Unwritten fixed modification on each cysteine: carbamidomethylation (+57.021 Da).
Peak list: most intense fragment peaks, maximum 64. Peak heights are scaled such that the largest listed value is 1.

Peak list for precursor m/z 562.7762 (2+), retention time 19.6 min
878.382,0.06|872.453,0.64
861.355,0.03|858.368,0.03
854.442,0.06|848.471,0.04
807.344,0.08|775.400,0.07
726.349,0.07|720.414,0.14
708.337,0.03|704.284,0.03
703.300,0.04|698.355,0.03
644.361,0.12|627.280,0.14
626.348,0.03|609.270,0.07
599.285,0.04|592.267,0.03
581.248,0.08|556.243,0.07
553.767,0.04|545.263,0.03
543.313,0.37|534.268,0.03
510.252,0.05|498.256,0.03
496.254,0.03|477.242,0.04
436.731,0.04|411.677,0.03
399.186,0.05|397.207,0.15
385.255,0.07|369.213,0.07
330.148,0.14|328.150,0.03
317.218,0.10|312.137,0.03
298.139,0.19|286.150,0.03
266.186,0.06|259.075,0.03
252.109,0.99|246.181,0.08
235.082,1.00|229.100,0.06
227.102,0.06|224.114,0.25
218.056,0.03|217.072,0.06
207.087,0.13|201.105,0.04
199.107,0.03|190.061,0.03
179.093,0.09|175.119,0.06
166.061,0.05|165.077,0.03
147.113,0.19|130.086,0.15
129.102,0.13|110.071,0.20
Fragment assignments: 147.113 = y1 | 246.181 = y2 | 317.218 = y3 | 543.313 = y5 | 644.361 = y6 | 775.400 = y7 | 872.453 = y8 | 436.731 = y8++ | 252.109 = b2 | 581.248 = b5 | 807.344 = b7 | 878.382 = b8 | 129.102 = y1-H2O | 130.086 = y1-NH3 | 626.348 = y6-H2O | 854.442 = y8-H2O | 496.254 = y9-H2O++ | 235.082 = b2-NH3 | 861.355 = b8-NH3 | 224.114 = a2 | 553.767 = prec-NH3++ | 199.107 = int. TP | 201.105 = int. PM-CO | 227.102 = int. PE | 229.100 = int. PM | 298.139 = int. PEA | 312.137 = int. PMT-H2O | 328.150 = int. TPE | 330.148 = int. PMT | 397.207 = int. PEAV | 399.186 = int. TPEA | 556.243 = int. PMTPE | 627.280 = int. PMTPEA | 110.071 = immonium H
Putative peptide: NHPMTPEAVK at M+1 [fairly high]
Calculated mass: 1122.5492 Da
Organism: Homo sapiens
Precursor neutral mass: 1123.538 Da (M+1 peak)
Stretches of unproven order: N1-H2, P6-E7

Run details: Material from Homo sapiens was analysed. Recorded for this sample: clinical group: histologically normal; time: adult; material: urinary bladder; extract: basic reversed-phase peptide fractionation; method: basic reversed-phase fractionation, LTQ Orbitrap Elite; fraction: 20. Digestion was done with trypsin. Ions fragmented via HCD.